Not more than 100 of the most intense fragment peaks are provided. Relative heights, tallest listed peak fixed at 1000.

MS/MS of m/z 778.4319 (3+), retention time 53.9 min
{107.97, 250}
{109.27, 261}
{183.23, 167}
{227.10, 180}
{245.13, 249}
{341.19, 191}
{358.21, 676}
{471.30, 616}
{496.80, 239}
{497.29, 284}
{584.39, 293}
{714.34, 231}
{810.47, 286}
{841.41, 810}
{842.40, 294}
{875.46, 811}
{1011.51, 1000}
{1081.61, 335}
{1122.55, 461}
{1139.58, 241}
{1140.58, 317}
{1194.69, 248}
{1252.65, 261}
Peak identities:
y3 341.19
y7 841.41
y9 1011.51
y10 1139.58
y11 1252.65
y16++ 875.46
b3 358.21
b4 471.30
b5 584.39
b7 810.47
b10 1081.61
y10-NH3 1122.55
internal PE 227.10
internal PF 245.13
y10 isotope 1140.58
Call: LPFILPELSALQGIEEIEGHK
Match confidence: highly likely, 90%
PTMs: none; Chemical formula: C108H173N25O32; Precursor mass error: +2.6 ppm; Intensity explained: 77%; Bond coverage: 9 of 20; Species: Cellulophaga lytica; Specificity: one end was not made by the enzyme; Residues the ladder does not order: L1-F3, P6-E7, L8-A10, G13-I14, E15-E18, G19-K21

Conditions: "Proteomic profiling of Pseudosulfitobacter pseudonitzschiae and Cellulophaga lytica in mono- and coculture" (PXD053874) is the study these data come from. The study covers Cellulophaga lytica and Pseudosulfitobacter pseudonitzschiae. Sample conditions: material: cells from agar colonies; medium: RMAR agar (1.2% agar). The enzyme used for digestion was trypsin. These are HCD spectra acquired on Orbitrap Exploris 480.